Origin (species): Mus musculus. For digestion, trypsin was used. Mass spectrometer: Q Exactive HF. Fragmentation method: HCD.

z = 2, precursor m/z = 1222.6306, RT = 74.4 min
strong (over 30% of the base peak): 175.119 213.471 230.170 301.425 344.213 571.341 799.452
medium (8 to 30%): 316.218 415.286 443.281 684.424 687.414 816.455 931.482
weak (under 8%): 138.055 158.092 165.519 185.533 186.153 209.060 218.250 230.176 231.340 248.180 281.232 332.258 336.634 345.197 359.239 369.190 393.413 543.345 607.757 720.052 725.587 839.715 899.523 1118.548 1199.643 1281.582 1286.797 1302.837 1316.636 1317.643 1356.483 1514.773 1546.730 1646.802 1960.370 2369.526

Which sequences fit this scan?
1. [TMT6plex]-NVQLDVTEAQADDEGGTLIAR (near certain)

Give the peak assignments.
* 175.119 = y1
* 359.239 = y3
* 687.414 = y7
* 816.455 = y8
* 931.482 = y9
* 1316.636 = y13
* 1546.730 = y15
* 344.213 = b1
* 443.281 = b2
* 571.341 = b3
* 684.424 = b4
* 799.452 = b5
* 1199.643 = b9
* 158.092 = y1-NH3
* 316.218 = a1
* 415.286 = a2
* 543.345 = a3
* 230.170 = cleaved tag
* 1317.643 = y13 M+1

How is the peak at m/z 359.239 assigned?
Ion y3 is the peak at m/z 359.239: the last 3 residues (IAR), charge 1+.